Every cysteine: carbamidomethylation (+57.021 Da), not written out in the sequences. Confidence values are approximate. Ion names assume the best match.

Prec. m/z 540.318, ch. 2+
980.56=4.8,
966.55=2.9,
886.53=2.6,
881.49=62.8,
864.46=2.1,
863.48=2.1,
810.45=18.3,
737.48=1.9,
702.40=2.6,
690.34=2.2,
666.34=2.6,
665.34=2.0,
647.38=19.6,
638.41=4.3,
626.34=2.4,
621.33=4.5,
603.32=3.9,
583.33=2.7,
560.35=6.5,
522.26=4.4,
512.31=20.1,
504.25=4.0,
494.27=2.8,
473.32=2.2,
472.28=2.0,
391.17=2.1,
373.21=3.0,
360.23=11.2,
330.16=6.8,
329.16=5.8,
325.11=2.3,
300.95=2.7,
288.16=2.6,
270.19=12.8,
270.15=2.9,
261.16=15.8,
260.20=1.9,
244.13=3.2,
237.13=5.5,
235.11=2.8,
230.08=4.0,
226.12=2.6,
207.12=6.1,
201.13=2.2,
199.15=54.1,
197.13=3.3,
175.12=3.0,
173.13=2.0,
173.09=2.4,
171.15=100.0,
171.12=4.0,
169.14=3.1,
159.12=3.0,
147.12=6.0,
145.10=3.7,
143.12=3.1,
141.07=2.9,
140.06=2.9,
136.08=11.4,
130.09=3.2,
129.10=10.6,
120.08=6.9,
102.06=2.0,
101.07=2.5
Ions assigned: 147.12 [y1], 261.16 [y2], 360.23 [y3], 473.32 [y4], 560.35 [y5], 647.38 [y6], 810.45 [y7], 881.49 [y8], 980.56 [y9], 199.15 [b2], 270.19 [b3], 129.10 [y1-H2O], 130.09 [y1-NH3], 244.13 [y2-NH3], 863.48 [y8-H2O], 864.46 [y8-NH3], 171.15 [a2], 173.13 [int. SL-CO], 201.13 [int. SL], 207.12 [int. AY-CO], 235.11 [int. AY], 270.15 [int. SSL-H2O], 288.16 [int. SSL], 136.08 [imm. Y]
Likeliest peptide: VVAYSSLVNK, 99%
Modified residues: none
Share of listed intensity explained: 71%
Bonds covered: 9 of 9
Protein: Chromosomal replication initiator protein DnaA (dnaA, A0A1D2KLJ2)

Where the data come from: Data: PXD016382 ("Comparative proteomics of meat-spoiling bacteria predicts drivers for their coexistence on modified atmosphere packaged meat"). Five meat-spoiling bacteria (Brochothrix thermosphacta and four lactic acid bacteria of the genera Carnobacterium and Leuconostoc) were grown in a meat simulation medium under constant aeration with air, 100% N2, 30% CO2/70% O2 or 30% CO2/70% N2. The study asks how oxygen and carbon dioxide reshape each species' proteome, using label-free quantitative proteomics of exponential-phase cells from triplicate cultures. Sample details: material: bacterial cells; medium: meat simulation medium; time: exponential growth phase. Enzyme: trypsin. The peptide ions were fragmented by HCD; the mass spectrometer was Q Exactive HF-X.